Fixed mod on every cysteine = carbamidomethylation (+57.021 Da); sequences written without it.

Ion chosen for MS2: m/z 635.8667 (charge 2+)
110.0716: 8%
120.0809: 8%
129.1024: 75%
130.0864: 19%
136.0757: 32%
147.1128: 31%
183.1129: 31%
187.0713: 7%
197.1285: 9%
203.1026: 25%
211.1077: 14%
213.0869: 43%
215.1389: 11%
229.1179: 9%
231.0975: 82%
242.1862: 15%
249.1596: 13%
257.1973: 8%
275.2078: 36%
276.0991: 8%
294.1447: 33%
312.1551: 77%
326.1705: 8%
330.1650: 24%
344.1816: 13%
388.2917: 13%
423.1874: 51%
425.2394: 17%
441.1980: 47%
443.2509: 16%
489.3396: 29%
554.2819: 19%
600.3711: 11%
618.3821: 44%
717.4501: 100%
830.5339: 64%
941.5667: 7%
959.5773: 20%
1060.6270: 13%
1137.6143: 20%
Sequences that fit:
1. [Gln->pyro-Glu]-QVTEIVETLKK	secure, 99%
Theoretical neutral mass: 1269.7180 Da | Intensity explained: 90% | Residues the ladder does not order: Q1-V2
Ion assignments: y1-H2O = 129.1024, y1-NH3 = 130.0864, y1 = 147.1128, a2 = 183.1129, int. TL-H2O = 197.1285, int. TE-CO = 203.1026, b2 = 211.1077, int. TE-H2O = 213.0869, int. TL = 215.1389, int. VE = 229.1179, int. TE = 231.0975, int. LK = 242.1862, y2-H2O = 257.1973, y2 = 275.2078, b3-H2O = 294.1447, b3 = 312.1551, int. TEI-H2O = 326.1705, int. VTE = 330.1650, int. TEI = 344.1816, y3 = 388.2917, b4-H2O = 423.1874, b4 = 441.1980, int. VTEI = 443.2509, y4 = 489.3396, b5 = 554.2819, y5-H2O = 600.3711, y5 = 618.3821, y6 = 717.4501, y7 = 830.5339, y8-H2O = 941.5667, y8 = 959.5773, y9 = 1060.6270

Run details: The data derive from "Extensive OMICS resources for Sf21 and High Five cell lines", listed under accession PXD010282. The study covers Spodoptera frugiperda and Trichoplusia ni. Sample details: strain: Sf21; material: cells; extract: tryptic peptides, high pH reversed-phase prefractionated; method: MaxQuant Andromeda peak list, HCD FTMS. The enzyme used for digestion was trypsin. Multiply charged fragments may be listed at their singly charged m/z, since the data were charge-deconvoluted.